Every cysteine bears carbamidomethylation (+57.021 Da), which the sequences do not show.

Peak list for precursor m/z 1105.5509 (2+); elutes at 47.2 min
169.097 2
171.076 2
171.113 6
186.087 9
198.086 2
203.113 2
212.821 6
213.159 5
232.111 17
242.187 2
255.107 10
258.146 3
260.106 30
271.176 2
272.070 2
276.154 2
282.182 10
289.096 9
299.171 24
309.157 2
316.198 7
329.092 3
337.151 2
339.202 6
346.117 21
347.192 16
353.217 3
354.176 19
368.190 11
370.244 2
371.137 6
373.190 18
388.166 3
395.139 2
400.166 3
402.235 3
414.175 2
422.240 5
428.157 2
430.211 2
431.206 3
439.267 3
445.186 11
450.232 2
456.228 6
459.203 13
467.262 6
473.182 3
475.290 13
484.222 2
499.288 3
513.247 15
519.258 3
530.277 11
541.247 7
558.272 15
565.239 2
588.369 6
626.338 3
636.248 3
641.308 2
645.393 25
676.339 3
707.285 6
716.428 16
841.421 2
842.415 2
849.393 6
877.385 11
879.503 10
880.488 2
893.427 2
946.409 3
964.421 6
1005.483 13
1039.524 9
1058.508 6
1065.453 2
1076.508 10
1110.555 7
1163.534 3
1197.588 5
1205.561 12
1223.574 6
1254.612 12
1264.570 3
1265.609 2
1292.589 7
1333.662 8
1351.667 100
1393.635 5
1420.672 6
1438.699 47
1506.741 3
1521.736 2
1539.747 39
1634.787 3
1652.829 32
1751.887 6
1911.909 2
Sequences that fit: none found
Neutral mass: 2209.087 Da

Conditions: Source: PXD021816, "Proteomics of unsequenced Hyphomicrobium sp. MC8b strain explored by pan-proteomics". Organism: Hyphomicrobium sp. MC8b. Proteins were digested with trypsin. Run on Q Exactive HF.